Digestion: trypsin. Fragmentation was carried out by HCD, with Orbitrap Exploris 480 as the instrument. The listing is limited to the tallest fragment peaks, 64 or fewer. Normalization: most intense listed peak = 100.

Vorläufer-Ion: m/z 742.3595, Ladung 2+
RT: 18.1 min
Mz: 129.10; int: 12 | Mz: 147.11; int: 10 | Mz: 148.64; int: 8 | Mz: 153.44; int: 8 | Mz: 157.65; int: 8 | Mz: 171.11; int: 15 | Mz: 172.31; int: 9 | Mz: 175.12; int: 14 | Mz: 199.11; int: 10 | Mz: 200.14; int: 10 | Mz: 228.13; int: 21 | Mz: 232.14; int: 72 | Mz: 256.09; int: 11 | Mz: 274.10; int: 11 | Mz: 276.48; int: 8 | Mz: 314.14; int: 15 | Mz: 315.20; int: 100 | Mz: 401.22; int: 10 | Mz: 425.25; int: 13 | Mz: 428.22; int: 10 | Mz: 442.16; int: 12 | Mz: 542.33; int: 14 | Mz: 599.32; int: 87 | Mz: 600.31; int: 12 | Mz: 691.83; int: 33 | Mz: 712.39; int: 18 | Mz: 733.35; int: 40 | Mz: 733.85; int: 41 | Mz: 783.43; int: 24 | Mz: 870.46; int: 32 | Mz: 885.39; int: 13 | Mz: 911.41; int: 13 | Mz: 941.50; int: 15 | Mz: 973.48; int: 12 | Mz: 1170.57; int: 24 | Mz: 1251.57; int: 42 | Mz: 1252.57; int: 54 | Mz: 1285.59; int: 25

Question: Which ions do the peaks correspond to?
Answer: 175.12 = y1, 401.22 = y3, 599.32 = y5, 712.39 = y6, 783.43 = y7, 870.46 = y8, 941.50 = y9, 1170.57 = y12, 1285.59 = y13, 691.83 = y14 2+, 199.11 = b2, 314.14 = b3, 885.39 = b10, 171.11 = a2, 733.35 = precursor-H2O 2+, 733.85 = precursor-NH3 2+, 442.16 = int PDGGD

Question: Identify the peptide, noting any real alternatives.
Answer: TPDGGDASALPTPER - 0.99